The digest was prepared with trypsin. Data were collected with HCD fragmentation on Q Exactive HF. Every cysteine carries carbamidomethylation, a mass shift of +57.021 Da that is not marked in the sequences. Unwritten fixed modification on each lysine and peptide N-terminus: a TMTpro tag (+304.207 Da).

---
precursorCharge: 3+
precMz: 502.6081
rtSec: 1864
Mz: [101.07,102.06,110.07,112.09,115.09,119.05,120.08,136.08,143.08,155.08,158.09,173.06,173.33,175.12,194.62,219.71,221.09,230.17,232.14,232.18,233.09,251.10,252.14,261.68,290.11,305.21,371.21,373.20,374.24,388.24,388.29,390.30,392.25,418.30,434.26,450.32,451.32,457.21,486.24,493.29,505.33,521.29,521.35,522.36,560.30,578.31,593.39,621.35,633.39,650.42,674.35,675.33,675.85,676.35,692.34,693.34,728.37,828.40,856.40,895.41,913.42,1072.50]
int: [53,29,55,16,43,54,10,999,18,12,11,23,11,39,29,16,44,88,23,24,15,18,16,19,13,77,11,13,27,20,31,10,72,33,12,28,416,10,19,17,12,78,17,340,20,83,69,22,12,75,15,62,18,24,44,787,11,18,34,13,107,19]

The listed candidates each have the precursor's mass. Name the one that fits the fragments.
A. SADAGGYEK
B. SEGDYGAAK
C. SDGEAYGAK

Option B.

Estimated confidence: 99%
Peak assignments: {"y1": 451.32, "y2": 522.36, "y2++": 261.68, "y3": 593.39, "y4": 650.42, "b1": 392.25, "b2": 521.29, "b3": 578.31, "b4": 693.34, "b5": 856.40, "b6": 913.42, "y2-NH3": 505.33, "y4-NH3": 633.39, "b3-H2O": 560.30, "b4-H2O": 675.33, "b6-H2O": 895.41, "a2": 493.29, "a5": 828.40, "internal-AA-CO": 115.09, "internal-AA": 143.08, "internal-GD": 173.06, "internal-YG": 221.09, "imm(E)": 102.06, "imm(Y)": 136.08, "tag ion": 305.21}